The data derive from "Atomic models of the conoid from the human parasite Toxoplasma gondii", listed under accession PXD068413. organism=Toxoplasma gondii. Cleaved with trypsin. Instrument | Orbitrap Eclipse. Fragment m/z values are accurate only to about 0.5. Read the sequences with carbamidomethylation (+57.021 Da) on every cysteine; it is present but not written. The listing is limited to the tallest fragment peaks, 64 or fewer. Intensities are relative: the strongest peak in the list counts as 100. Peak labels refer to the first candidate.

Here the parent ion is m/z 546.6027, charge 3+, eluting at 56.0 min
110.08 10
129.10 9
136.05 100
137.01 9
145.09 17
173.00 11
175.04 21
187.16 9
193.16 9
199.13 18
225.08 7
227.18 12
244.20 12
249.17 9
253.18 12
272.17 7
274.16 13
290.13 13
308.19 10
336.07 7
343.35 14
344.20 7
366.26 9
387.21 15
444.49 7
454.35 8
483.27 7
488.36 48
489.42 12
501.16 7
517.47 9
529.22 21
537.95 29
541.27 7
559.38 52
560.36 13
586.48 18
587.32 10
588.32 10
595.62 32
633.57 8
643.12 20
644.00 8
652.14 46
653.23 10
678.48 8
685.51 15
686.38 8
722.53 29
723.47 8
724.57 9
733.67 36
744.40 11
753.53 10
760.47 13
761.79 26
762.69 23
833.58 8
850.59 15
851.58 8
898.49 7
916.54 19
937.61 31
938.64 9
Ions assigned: y1 +R = 175.04; y2 +V = 274.16; y3 +L = 387.21; y4 +T = 488.36; y5 +A = 559.38; y6 +Y = 722.53; y7 +Q = 850.59; y8 +S = 937.61; y9++ +H = 537.95; y10++ +D = 595.62; y11++ +I = 652.14; y12++ +Y = 733.67; y13++ +G = 761.79; b2 +DG = 173.00; b3 +Y = 336.07; b8 = 916.54; b8-H2O = 898.49; a2 = 145.09; a3 = 308.19; Imm-H = 110.08; Imm-Y = 136.05; y4 isotope = 489.42; y5 isotope = 560.36; y6 isotope = 723.47; y7 isotope = 851.58; y8 isotope = 938.64
Match: DGYIDHSQYATLVR
Confidence in the match: 0.99
Modifications: none
Elemental formula: C72H108N20O24
Mass error: +1.1 ppm
Backbone bonds with an ion: 13 of 13
Protein match: Myosin regulatory light chain, putative (TGME49_315780, A0A125YT29)
Location: 30-43
Protein's organism: Toxoplasma gondii
Precursor neutral mass: 1636.786 Da
Order not shown by the fragments: none